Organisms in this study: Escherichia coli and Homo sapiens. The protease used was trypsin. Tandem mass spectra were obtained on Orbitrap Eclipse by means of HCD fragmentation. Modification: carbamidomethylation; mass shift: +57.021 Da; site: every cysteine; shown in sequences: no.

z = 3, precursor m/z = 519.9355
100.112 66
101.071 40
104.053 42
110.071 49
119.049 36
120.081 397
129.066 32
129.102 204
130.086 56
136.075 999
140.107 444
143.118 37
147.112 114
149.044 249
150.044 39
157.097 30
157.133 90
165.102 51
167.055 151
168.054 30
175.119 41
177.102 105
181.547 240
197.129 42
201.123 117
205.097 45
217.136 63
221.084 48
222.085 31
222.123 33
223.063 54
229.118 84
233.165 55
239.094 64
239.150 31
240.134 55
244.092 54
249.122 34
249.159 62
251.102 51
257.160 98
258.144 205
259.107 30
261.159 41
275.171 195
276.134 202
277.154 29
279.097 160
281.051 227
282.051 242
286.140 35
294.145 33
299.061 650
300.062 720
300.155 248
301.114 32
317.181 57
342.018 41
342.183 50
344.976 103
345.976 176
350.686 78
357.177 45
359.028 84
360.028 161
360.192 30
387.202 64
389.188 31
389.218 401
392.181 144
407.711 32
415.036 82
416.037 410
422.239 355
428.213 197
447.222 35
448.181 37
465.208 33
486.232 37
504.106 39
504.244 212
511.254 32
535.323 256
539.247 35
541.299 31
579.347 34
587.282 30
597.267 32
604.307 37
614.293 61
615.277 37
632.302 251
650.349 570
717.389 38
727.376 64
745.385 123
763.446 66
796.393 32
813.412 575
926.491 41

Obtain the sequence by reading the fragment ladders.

The precursor, m/z 519.9355 with charge state 3+, has neutral mass 1556.785 Da.

Reading from the C-terminal end, the y series starts at water plus a proton (19.018):
y1 147.112: +128.094 = K
y2 275.171: +128.059 = Q
y3 422.239: +147.068 = F
y4 535.323: +113.084 = L/I
y5 650.349: +115.026 = D
y6 813.412: +163.063 = Y
y7 926.491: +113.079 = L/I
Last y -> MH+ (whole peptide): 631.30 = an open gap

b series, read from the N-terminus, starting from a proton (1.007):
b2 205.097: +204.090 = a gap (could be F + G, in either order)
b? 389.218: +184.121 = a gap (could be A + L/I, in either order)
b? 504.244: +115.026 = D
b? 632.302: +128.058 = Q
b? 745.385: +113.083 = L/I

So far the sequence reads [204.090 Da][184.121 Da]DQLYDLFQK, with masses in place of the unread parts. Mass does not tell L from I, so L stands for either.

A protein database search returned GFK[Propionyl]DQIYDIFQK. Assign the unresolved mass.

204.090: GF, 204.090 by calculation
184.121: K[Propionyl], 184.121 by calculation
Whole peptide: calculated 1556.787 Da, measured 1556.785.

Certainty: good
Peak identities:
101.071: imm(Q)
120.081: imm(F)
129.102: y1-H2O
130.086: y1-NH3
136.075: imm(Y)
147.112: y1
177.102: a2
205.097: b2
257.160: y2-H2O
258.144: y2-NH3
275.171: y2
357.177: DQI internal
389.218: b3
392.181: IYD internal
422.239: y3
428.213: K[Propionyl]DQ internal
447.222: FK[Propionyl]D internal
486.232: b4-H2O
504.244: b4
535.323: y4
539.247: YDIF internal
541.299: K[Propionyl]DQI internal
604.307: a5
614.293: b5-H2O
615.277: b5-NH3
632.302: b5
650.349: y5
717.389: a6
727.376: b6-H2O
745.385: b6
796.393: y6-NH3
813.412: y6
926.491: y7